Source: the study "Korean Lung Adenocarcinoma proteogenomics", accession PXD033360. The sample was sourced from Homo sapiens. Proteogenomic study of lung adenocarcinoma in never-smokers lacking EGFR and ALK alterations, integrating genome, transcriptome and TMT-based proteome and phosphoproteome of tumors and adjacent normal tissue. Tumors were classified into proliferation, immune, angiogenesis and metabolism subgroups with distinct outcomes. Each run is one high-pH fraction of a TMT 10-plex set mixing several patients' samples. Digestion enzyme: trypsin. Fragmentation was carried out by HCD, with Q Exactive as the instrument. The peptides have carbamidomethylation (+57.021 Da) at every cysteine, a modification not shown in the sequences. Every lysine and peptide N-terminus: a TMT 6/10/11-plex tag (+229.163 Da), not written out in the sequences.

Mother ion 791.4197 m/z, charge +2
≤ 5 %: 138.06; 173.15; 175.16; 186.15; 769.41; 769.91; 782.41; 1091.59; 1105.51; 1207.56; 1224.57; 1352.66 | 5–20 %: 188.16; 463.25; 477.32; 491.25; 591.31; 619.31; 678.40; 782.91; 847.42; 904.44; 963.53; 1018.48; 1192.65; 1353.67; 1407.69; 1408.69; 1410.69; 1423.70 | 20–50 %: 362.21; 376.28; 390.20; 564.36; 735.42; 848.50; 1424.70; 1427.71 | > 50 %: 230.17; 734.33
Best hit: CTQDLGNSTK
Estimated confidence: 0.99
Other candidates: none
PTMs: only the fixed ones | Elemental formula: C59[13C]8H114N16[15N]2O23S | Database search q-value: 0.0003 | Protein: Talin-1 (TLN1, Q9Y490) | Residues whose order the peaks leave open: none
Peak labels: 230.17 -> cleaved tag, 362.21 -> a1, 376.28 -> y1, 390.20 -> b1, 463.25 -> a2, 477.32 -> y2, 491.25 -> b2, 564.36 -> y3, 591.31 -> a3, 619.31 -> b3, 678.40 -> y4, 734.33 -> b4, 735.42 -> y5, 782.41 -> precursor-H2O(2+), 782.91 -> precursor-NH3(2+), 847.42 -> b5, 848.50 -> y6, 904.44 -> b6, 963.53 -> y7, 1018.48 -> b7, 1091.59 -> y8, 1105.51 -> b8, 1192.65 -> y9